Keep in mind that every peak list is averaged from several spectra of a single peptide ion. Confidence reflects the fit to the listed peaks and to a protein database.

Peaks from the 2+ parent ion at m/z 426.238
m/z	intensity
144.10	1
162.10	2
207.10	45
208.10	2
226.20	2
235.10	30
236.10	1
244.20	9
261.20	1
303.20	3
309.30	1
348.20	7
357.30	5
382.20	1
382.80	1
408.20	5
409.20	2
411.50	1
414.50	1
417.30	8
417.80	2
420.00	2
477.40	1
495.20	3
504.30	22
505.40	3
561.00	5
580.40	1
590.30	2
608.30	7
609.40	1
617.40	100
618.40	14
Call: M[+15.9949]SIFIPK, 98%
Cleavages seen: 4 of 6
Source protein: Uncharacterized protein C1494.08c (SPCC1494.08c, O60082)
Position in protein: 1-7
Order taken from the database: M1-S2, P6-K7
Identified fragments: 617.40 [y5], 207.10 [a2], 235.10 [b2], 504.30 [y4], 618.40 [y5 isotope], 244.20 [y2], 417.30 [precursor-H2O^2], 348.20 [b3], 608.30 [b5], 357.30 [y3], 495.20 [b4], 505.40 [y4 isotope], 590.30 [b5-H2O], 609.40 [b5 isotope]

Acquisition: The biological material was derived from Schizosaccharomyces pombe. Fragmentation used: CID. MS2 resolution: low (0.5 m/z tolerance).